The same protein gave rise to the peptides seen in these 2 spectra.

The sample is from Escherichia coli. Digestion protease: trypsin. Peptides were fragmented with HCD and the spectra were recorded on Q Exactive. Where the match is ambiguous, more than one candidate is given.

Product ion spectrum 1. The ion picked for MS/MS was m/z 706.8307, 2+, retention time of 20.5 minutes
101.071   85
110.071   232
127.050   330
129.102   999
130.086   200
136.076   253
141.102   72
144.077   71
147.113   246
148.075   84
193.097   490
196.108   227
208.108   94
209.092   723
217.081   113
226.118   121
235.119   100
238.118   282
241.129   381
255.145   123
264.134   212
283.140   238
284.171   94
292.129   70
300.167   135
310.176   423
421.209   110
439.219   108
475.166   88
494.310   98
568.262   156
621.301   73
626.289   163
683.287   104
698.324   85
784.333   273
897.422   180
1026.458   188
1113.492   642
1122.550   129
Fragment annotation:
147.113	y1
310.176	y2
439.219	y3
568.262	y4
683.287	y5
784.333	y6
897.422	y7
1026.458	y8
1113.492	y9
621.301	y10 2+
300.167	b2
129.102	y1-H2O
130.086	y1-NH3
421.209	y3-H2O
283.140	b2-NH3
144.077	a1
698.324	precursor-NH3 2+
475.166	internal TDEE
136.076	immonium Y
Possible sequences:
* (+57.02)-NKSEITDEEYK (prob. 85%)

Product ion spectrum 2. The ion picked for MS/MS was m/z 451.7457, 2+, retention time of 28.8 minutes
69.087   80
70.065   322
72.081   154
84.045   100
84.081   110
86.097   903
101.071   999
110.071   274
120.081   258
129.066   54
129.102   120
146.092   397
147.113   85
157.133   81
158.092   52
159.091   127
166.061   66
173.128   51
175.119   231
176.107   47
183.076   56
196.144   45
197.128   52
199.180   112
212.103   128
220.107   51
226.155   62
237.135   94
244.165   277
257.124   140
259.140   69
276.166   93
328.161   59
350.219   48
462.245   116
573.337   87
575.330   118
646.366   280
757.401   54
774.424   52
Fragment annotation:
175.119	y1
276.166	y2
462.245	y3
575.330	y4
646.366	y5
774.424	y6
129.066	b1
257.124	b2
328.161	b3
158.092	y1-NH3
259.140	y2-NH3
757.401	y6-NH3
101.071	a1
84.045	immonium Q-NH3
86.097	immonium L/I
159.091	immonium W
Possible sequences:
* (+57.02)-AQALWTR (prob. 90%)

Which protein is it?
Chaperone protein HtpG (htpG, P0A6Z5).

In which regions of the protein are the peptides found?
AQALWTR (230-236), NKSEITDEEYK (237-247).

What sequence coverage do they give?
Covered: 18 of 624 residues = 3%.